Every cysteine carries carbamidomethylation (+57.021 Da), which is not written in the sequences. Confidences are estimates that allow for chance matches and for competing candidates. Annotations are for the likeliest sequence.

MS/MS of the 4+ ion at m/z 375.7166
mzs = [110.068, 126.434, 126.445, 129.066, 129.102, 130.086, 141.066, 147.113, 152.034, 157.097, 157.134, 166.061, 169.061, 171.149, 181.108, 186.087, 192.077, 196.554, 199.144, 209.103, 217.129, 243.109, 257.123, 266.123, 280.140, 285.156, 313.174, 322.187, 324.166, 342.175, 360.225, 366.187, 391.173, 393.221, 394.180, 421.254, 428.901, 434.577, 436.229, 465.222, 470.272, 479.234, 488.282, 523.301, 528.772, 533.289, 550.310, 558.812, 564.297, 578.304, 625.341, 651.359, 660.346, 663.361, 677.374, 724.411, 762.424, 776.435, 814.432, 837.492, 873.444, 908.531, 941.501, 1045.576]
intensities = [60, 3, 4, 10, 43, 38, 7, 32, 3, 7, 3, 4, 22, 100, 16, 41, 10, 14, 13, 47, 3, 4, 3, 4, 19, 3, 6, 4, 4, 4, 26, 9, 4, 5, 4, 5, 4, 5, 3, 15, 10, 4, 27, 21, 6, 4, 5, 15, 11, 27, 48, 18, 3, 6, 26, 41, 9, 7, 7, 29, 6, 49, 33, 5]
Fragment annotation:
129.102  y(1)-H2O
130.086  y(1)-NH3
147.113  y(1)
157.097  internal VG
171.149  a(2)
181.108  internal AH-CO
186.087  internal GQ
199.144  b(2)
209.103  internal AH
243.109  internal QGG
257.123  internal GQA
266.123  internal HQ
280.140  internal AHA
285.156  internal VGQ
313.174  y(6)^2+
322.187  internal HAI
342.175  internal QGGV
360.225  y(4)
393.221  internal AHAI
394.180  internal GQAH
421.254  internal HAIV
434.577  y(13)^3+
488.282  y(5)
523.301  y(10)^2+
550.310  y(11)-NH3^2+
558.812  y(11)^2+
625.341  y(6)
651.359  y(13)^2+
663.361  b(7)
677.374  b(14)^2+
724.411  y(7)
776.435  b(8)
837.492  y(8)
908.531  y(9)
1045.576  y(10)
Peptide call: VVGQAHAIVHQGGVK (secure)
PTMs: none
Elemental formula: C66H110N22O18
Theoretical neutral mass: 1498.8368 Da
Mass error: +0.3 ppm
Explained intensity: 71%
Source protein: Thiamine-binding protein domain-containing protein (SMACR_12112, A0A8S8ZRD3)
Protein positions: 98-112
Taxon: Sordaria macrospora
Neutral mass: 1498.837 Da

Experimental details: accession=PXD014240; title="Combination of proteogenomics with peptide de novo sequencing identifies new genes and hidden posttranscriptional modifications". Organism of origin: Sordaria macrospora. The sample: strain: R19027 (wild type); genotype: wild type; genome: PRJNA391581; material: mycelium; time: 7 days; medium: BMM liquid medium; method: trypsin digestion, pH 8. Enzyme: trypsin.